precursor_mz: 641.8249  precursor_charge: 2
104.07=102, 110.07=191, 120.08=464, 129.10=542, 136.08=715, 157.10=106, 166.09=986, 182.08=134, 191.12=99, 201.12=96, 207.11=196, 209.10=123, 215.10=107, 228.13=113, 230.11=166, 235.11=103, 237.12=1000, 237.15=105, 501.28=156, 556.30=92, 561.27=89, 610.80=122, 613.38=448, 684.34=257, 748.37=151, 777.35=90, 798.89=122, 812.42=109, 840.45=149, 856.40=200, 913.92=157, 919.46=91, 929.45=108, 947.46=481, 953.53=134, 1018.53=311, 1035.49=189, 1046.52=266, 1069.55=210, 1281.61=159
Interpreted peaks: immonium F = 120.08, internal GV-CO = 129.10, immonium Y = 136.08, internal GV = 157.10, y1 = 166.09, a2 = 207.11, internal GVA = 228.13, b2 = 235.11, y2 = 237.12, b7 = 777.35, a9 = 919.46, b9-H2O = 929.45, b9 = 947.46, a10 = 1018.53, b10 = 1046.52
Ranked matches:
  YAKNGQDLGVAF, 0.90
Modified residues: none
Calculated mass: 1281.6354 Da
Precursor mass error: -0.1 ppm
Explained intensity: 59%
Cleavages seen: 5 of 11
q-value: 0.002
Taxon: Homo sapiens
Neutral mass: 1281.635 Da
Stretches of unproven order: Y1-A2, K3-D7, L8-G9

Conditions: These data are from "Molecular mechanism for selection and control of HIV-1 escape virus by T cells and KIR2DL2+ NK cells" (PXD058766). The study covers Homo sapiens and Human immunodeficiency virus 1. The sample: strain: CD4.221-C*12:02; material: B lymphoblastoid cells; treatment: HIV-1 NL4-3 infection; genotype: virus wild type; time: 3 days post infection; extract: HLA class I peptides (W6/32 immunoprecipitation); fraction: odd fraction pool. No enzymatic digestion preceded the measurement of these peptides. Instrument of acquisition: Q Exactive HF.